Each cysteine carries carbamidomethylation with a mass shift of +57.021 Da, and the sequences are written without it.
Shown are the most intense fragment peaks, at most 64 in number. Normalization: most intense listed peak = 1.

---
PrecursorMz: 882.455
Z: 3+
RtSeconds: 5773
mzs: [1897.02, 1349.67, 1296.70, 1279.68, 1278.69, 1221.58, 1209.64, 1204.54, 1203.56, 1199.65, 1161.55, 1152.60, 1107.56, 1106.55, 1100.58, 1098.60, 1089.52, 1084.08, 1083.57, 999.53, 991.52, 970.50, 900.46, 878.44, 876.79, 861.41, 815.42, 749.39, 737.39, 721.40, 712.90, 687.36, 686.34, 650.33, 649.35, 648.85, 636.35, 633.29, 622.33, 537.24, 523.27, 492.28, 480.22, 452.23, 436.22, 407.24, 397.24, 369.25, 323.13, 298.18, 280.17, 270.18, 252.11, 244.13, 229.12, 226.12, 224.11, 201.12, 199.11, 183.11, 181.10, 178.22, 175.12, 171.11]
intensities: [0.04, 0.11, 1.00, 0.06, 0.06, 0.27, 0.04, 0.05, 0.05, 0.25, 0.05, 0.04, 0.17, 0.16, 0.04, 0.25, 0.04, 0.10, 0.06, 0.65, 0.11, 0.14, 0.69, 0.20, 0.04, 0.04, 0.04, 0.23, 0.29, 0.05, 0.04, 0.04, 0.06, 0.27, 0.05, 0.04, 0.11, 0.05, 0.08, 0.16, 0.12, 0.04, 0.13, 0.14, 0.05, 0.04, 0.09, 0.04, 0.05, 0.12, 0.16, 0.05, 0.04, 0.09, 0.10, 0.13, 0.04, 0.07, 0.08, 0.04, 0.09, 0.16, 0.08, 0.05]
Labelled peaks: 171.11 (GL internal) | 175.12 (y(1)) | 181.10 (PT-H2O internal) | 199.11 (PT internal) | 201.12 (a(2)) | 224.11 (NH-CO internal) | 229.12 (b(2)) | 244.13 (DK internal) | 252.11 (NH internal) | 270.18 (GLV internal) | 280.17 (PTV-H2O internal) | 298.18 (PTV internal) | 397.24 (PTVV internal) | 407.24 (HGLV internal) | 452.23 (a(4)) | 480.22 (b(4)) | 523.27 (y(4)) | 537.24 (b(5)) | 622.33 (a(6)) | 633.29 (b(6)-NH3) | 636.35 (y(5)) | 648.85 (y(11)++) | 649.35 (y(11)++ iso1) | 650.33 (b(6)) | 712.90 (y(12)++) | 721.40 (a(7)) | 737.39 (y(6)) | 749.39 (b(7)) | 815.42 (b(15)-NH3++) | 861.41 (b(8)-NH3) | 876.79 (precursor-NH3+++) | 878.44 (b(8)) | 900.46 (y(7)) | 991.52 (b(9)) | 999.53 (y(8)) | 1083.57 (y(19)++) | 1089.52 (b(10)-NH3) | 1098.60 (y(9)) | 1106.55 (b(10)) | 1107.56 (b(10) iso1) | 1199.65 (y(10)) | 1203.56 (b(11)-H2O) | 1204.54 (b(11)-NH3) | 1221.58 (b(11)) | 1278.69 (y(11)-H2O) | 1279.68 (y(11)-NH3) | 1296.70 (y(11)) | 1349.67 (b(12))
Proposed peptide: VENHGLVELDDKPTVVYTISNFR
Posterior probability: 99%
Modifications: none; Share of listed intensity explained: 87%; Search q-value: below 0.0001; From protein: Interphotoreceptor matrix proteoglycan 2 (IMPG2, Q9BZV3); Residues: 333-355; Organism: Homo sapiens

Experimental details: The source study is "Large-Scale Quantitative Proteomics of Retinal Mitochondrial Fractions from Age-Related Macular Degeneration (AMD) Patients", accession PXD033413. Sample source (organism): Homo sapiens. Sample details: material: retinal pigment epithelium, organelle-enriched fraction; clinical group: early AMD (Minnesota Grading System stage 2). The protease here was trypsin. Mass spectrometer: Orbitrap Fusion Lumos.